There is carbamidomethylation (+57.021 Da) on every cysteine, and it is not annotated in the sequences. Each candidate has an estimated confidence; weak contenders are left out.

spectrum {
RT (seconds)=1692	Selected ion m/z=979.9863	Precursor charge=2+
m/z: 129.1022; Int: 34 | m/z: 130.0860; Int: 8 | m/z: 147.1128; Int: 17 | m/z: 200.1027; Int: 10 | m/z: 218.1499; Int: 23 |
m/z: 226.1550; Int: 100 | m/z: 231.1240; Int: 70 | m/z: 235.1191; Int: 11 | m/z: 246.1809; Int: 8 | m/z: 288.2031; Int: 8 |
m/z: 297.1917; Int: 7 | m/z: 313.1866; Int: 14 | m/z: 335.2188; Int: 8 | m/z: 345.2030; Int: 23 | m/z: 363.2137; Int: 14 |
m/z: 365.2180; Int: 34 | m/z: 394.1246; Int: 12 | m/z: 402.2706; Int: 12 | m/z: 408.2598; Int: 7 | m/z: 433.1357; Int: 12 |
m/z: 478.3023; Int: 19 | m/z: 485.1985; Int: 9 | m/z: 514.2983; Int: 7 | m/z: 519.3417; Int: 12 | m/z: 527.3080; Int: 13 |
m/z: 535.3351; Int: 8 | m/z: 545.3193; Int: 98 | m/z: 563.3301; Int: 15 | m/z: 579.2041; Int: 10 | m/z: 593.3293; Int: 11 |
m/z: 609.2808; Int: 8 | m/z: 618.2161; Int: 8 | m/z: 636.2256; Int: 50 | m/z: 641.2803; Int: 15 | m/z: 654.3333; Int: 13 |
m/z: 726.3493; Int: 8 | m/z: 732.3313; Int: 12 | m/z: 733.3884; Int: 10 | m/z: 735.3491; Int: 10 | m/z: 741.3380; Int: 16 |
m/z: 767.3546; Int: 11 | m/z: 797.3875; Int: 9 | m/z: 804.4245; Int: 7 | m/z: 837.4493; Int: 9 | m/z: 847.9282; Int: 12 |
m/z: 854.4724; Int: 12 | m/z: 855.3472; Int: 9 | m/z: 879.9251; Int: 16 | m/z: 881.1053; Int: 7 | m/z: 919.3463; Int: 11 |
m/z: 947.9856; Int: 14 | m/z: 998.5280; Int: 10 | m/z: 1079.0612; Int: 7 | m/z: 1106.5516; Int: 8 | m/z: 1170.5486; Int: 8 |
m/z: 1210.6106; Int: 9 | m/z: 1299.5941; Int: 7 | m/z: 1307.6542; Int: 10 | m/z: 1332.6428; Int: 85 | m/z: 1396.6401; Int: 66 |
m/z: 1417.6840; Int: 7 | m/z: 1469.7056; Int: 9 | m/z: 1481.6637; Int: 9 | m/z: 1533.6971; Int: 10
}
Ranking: {"LSPKHPESNTAGM[+15.9949]DIFAK": "firm, 99%"}
Chemical formula: C85H135N23O28S
Calculated monoisotopic mass: 1957.9568 Da
Intensity explained: 54%
Backbone bonds with an ion: 11 of 17
From protein: Chloride intracellular channel protein 4 (CLIC4, Q9Y696)
Taxon: Homo sapiens
Identified fragments:
147.1128 y1+
218.1499 y2+
365.2180 y3+
478.3023 y4+
593.3293 y5+
797.3875 y7+
1170.5486 y11+
1299.5941 y12+
1396.6401 y13+
1533.6971 y14+
767.3546 y14++
879.9251 y16++
563.3301 b5+
1481.6637 b14+
741.3380 b14++
129.1022 y1-H2O+
130.0860 y1-NH3+
733.3884 y7-CH4SO+
804.4245 y8-CH4SO+
1106.5516 y11-CH4SO+
1332.6428 y13-CH4SO+
1469.7056 y14-CH4SO+
735.3491 y14-CH4SO++
847.9282 y16-CH4SO++
408.2598 b4-H2O+
545.3193 b5-H2O+
732.3313 b14-H2O++
535.3351 a5+
947.9856 parent-CH4SO++
313.1866 int. SPK
363.2137 int. PKH

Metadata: Source organism: Homo sapiens. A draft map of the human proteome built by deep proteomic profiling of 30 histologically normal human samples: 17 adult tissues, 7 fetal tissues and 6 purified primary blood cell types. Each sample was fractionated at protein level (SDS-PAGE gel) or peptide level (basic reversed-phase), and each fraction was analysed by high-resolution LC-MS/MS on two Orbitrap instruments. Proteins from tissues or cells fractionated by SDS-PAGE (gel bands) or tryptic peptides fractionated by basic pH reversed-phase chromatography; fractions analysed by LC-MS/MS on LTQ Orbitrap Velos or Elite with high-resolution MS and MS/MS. The sample: clinical group: histologically normal; time: fetal; material: ovary; extract: basic reversed-phase peptide fractionation; method: basic reversed-phase fractionation, LTQ Orbitrap Elite; fraction: 12. Digestion of the proteins employed trypsin. Fragmentation by HCD.